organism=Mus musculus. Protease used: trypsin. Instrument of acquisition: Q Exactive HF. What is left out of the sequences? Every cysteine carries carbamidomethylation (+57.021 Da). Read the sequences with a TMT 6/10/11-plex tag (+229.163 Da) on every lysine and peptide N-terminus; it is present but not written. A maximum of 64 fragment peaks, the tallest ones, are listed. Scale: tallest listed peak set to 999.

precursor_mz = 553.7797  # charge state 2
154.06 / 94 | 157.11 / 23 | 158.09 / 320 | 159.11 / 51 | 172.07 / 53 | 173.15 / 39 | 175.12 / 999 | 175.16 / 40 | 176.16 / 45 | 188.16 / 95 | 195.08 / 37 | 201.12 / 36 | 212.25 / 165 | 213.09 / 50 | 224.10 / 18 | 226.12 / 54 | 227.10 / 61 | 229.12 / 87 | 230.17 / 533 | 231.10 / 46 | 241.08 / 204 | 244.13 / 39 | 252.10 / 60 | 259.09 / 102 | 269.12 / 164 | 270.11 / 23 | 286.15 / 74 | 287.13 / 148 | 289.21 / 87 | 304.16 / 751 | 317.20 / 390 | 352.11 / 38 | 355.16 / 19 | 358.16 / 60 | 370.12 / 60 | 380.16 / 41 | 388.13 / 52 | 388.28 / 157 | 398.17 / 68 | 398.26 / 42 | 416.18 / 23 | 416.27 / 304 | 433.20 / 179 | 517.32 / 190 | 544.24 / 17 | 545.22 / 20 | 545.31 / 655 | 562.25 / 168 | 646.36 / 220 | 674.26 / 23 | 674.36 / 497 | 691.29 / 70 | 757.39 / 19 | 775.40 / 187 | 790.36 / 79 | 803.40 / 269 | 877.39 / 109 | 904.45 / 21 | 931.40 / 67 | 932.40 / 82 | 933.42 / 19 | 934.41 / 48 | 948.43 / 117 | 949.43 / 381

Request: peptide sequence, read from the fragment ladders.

The 2+ precursor ion, m/z 553.7797, has neutral mass 1105.545 Da.

Take water plus a proton (19.018) as the start and read the y series from the C-terminus:
y1 175.12: +156.10 = R
y2 304.16: +129.04 = E
y3 433.20: +129.04 = E
y4 562.25: +129.05 = E
y5 691.29: +129.04 = E
y6 790.36: +99.07 = V
Beyond the last y ion, up to the whole peptide (MH+): 316.19 = S with the terminal +229.16

The b series goes from the N-terminus, and its starting value is a proton (1.007):
b1 317.20: +316.19 = S with the terminal +229.16
b2 416.27: +99.07 = V
b3 545.31: +129.04 = E
b4 674.36: +129.05 = E
b5 803.40: +129.04 = E
From the end of the b ladder to the whole peptide (MH+, less water): 285.14 = a gap that may be E + R, or V + W (this step gives no order)

The peptide in the match is SVEEEER, at 1105.545 Da by calculation.

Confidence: 0.99
Fragment ions:
y1-H2O	157.11
y1-NH3	158.09
y1	175.12
internal VE-CO	201.12
internal VE	229.12
intact tag	230.17
internal EE-CO	231.10
internal EE-H2O	241.08
internal EE	259.09
y2-H2O	286.15
y2-NH3	287.13
a1	289.21
y2	304.16
b1	317.20
internal VEE	358.16
internal EEE-H2O	370.12
internal EEE	388.13
a2	388.28
b2-H2O	398.26
y3-NH3	416.18
b2	416.27
y3	433.20
a3	517.32
y4-H2O	544.24
y4-NH3	545.22
b3	545.31
y4	562.25
a4	646.36
y5-NH3	674.26
b4	674.36
y5	691.29
a5	775.40
y6	790.36
b5	803.40